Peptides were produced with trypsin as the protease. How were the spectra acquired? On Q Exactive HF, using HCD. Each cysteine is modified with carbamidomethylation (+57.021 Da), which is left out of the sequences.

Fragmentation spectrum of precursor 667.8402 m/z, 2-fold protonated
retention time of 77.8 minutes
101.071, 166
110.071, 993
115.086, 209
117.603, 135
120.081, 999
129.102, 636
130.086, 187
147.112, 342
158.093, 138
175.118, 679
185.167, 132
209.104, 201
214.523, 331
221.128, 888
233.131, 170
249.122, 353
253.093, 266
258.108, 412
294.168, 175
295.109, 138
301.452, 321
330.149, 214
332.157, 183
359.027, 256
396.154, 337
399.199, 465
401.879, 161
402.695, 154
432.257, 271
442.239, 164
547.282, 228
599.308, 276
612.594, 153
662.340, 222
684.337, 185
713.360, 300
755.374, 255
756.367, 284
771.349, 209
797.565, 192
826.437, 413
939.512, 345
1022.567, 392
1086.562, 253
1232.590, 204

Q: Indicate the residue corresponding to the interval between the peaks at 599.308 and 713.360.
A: The difference is 114.052, which corresponds to asparagine (N), residue mass 114.043.

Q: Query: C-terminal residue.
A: K, that is, lysine.

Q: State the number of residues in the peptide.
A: Peptide length = 11 residues.

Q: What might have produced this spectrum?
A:
* TFM(ox)LINSLHDK, high

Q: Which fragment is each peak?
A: 120.081 -> imm. F | 110.071 -> imm. H | 221.128 -> a2 | 129.102 -> y1-H2O | 399.199 -> y3 | 826.437 -> y7 | 249.122 -> b2 | 939.512 -> y8 | 147.112 -> y1 | 396.154 -> b3 | 713.360 -> y6 | 599.308 -> y5 | 253.093 -> int. HD | 1086.562 -> y9 | 130.086 -> y1-NH3 | 332.157 -> b3-CH4SO | 295.109 -> int. FM(ox)
Further peaks fit a co-eluting peptide: AADAMAHVAGFTVAHDVSAR (3+, m/z 666.33): 175.118 -> y1 | 258.108 -> b3 | 432.257 -> y4 | 547.282 -> y5 | 684.337 -> y6 | 755.374 -> y7